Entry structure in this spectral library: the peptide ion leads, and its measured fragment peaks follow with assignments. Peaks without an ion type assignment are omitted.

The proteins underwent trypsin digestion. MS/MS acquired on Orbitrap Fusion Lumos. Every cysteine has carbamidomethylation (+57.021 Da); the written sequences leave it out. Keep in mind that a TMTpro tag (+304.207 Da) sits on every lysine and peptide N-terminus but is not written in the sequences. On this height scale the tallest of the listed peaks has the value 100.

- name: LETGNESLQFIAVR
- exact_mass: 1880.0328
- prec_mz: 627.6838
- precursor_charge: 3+
1149.614 <5> = b8+i
1148.615 <4> = b8
1062.594 <9> = y9
1035.524 <17> = b7
1017.518 <31> = b7-H2O
948.496 <16> = b6
933.550 <41> = y8
916.528 <5> = y8-NH3
846.518 <40> = y7
819.453 <50> = b5
791.460 <6> = a5
733.434 <100> = y6
716.408 <27> = y6-NH3
705.410 <60> = b4
687.399 <12> = b4-H2O
648.388 <42> = b3
630.380 <14> = b3-H2O
620.394 <5> = a3
605.376 <91> = y5
547.341 <80> = b2
519.345 <8> = a2
458.308 <48> = y4
418.298 <51> = b1
390.304 <9> = a1
389.219 <8> = internal-LQF
345.224 <40> = y3
328.198 <10> = y3-NH3
305.214 <9> = intact tag
276.134 <8> = internal-QF
274.188 <13> = y2
273.119 <7> = internal-TGN
257.161 <6> = y2-NH3
244.092 <8> = internal-NE
242.149 <8> = internal-LQ
226.082 <6> = internal-NE-H2O
175.119 <29> = y1
Reliability: 99%

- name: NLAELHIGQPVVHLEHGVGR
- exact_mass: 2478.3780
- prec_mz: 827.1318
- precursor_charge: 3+
1497.834 <22> = y14
1384.743 <34> = y13
1367.718 <12> = y13-NH3
1199.662 <64> = y11
1102.610 <10> = y10
1003.542 <20> = y9
904.471 <36> = y8
845.504 <100> = b5
821.449 <9> = prec-NH3^3
817.939 <9> = y15^2
767.409 <14> = y7
738.929 <14> = b11^2
732.421 <51> = b4
654.330 <17> = y6
640.868 <25> = b9^2
603.381 <14> = b3
600.333 <14> = y11^2
576.838 <39> = b8^2
548.328 <24> = b7^2
532.341 <10> = b2
525.288 <18> = y5
491.785 <56> = b6^2
419.258 <7> = b1
388.227 <10> = y4
305.215 <10> = intact tag
110.071 <36> = imm. H
Reliability: 99%

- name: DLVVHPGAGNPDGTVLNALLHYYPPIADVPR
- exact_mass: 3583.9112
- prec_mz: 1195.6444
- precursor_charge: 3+
2258.257 <5> = b20
1851.998 <6> = y16
1738.927 <9> = y15
1624.887 <7> = y14
1553.849 <7> = y13
1477.778 <11> = b12+i
1476.773 <8> = b12
1441.771 <17> = y12+i
1440.764 <13> = y12
1359.708 <32> = y26^2+i
1359.203 <10> = y26^2
1327.681 <44> = y11
1279.683 <11> = b22^2
1264.694 <6> = b10
1198.156 <10> = b21^2
1190.616 <50> = y10
1073.085 <21> = b19^2
1055.583 <10> = y19^2+i
1055.078 <6> = y19^2
1027.556 <43> = y9
1017.040 <48> = b18^2+i
1016.543 <31> = b18^2
981.023 <29> = b17^2
924.504 <16> = b16^2+i
924.003 <12> = b16^2
868.521 <47> = b5
867.961 <15> = b15^2+i
867.462 <13> = b15^2
864.492 <100> = y8
858.449 <8> = b15-H2O^2
840.527 <22> = a5
817.925 <11> = b14^2
767.441 <14> = y7
738.893 <21> = b12^2
731.461 <60> = b4
664.341 <14> = y11^2
632.852 <16> = b10^2
632.393 <49> = b3
533.326 <20> = b2
434.765 <6> = b5^2
420.242 <20> = b1
397.182 <9> = internal-PGAGN
371.239 <52> = y3
301.129 <8> = internal-HY
272.172 <11> = y2
110.071 <8> = imm. H
Reliability: 99%